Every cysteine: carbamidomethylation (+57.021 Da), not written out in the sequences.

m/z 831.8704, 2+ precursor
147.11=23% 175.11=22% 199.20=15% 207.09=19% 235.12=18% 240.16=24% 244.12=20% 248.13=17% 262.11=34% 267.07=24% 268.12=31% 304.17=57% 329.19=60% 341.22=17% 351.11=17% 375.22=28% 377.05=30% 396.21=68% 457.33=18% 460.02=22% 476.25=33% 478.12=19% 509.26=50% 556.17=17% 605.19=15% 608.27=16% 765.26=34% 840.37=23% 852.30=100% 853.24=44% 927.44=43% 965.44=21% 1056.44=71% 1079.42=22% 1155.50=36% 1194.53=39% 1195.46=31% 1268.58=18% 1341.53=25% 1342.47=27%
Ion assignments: 147.11 is y1 +K | 262.11 is y2 +D | 375.22 is y3 +L | 476.25 is y4 +T | 605.19 is y5 +E | 765.26 is y6 +C | 852.30 is y7 +S | 965.44 is y8 +I | 1079.42 is y9 +N | 1194.53 is y10 +D | 1341.53 is y11 +F | 175.11 is b2 +SS | 244.12 is y2-H2O | 304.17 is b3-H2O | 556.17 is a5 | 853.24 is y7 M+1 | 1195.46 is y10 M+1
Possible peptides:
1. SSFFDNISCETLDK (99%)
Modified residues: only the fixed ones
Chemical formula: C71H107N17O27S
Calculated mass: 1661.7243 Da
Backbone bonds with an ion: 12 of 13
Observed mass: 1661.726 Da
Order taken from the database: none

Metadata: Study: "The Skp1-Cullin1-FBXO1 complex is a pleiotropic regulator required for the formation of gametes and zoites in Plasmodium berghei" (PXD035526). The analysed material came from Plasmodium berghei anka. Sample conditions: strain: ANKA; extract: anti-HA co-immunoprecipitation. Expect fragment mass errors of up to 0.5 m/z.